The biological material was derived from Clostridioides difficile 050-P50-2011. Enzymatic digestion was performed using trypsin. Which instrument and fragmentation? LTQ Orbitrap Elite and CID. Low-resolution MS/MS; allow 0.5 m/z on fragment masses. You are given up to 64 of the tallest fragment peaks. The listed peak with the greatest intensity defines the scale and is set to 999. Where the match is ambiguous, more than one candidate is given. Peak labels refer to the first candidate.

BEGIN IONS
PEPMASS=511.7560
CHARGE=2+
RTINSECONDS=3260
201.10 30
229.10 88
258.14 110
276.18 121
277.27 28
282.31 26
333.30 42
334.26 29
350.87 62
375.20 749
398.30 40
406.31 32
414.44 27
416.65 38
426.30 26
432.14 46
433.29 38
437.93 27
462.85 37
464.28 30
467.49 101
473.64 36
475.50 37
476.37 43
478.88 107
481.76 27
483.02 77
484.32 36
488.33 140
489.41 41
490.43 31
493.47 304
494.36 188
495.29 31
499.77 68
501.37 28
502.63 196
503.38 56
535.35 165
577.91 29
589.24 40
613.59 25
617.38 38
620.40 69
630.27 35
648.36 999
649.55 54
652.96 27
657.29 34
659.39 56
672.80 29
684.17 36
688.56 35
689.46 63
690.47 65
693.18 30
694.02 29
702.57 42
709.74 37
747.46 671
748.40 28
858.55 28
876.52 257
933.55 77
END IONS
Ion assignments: 276.18 (y3 +EGA), 375.20 (y4 +V), 488.33 (y5 +I), 617.38 (y6 +E), 406.31 (b3 +LYE), 535.35 (b4 +E), 648.36 (b5 +I), 747.46 (b6 +V), 876.52 (b7 +E), 933.55 (b8 +G), 258.14 (y3-H2O), 630.27 (b5-H2O), 858.55 (b7-H2O), 620.40 (a5), 502.63 (precursor-H2O 2+), 489.41 (y5 iso1), 649.55 (b5 iso1), 748.40 (b6 iso1)
Potential peptides:
1. LYEEIVEGA (confidence 0.99)
Mods: none; Error: +0.6 ppm; Neutral mass: 1021.497 Da; Stretches of unproven order: L1-E3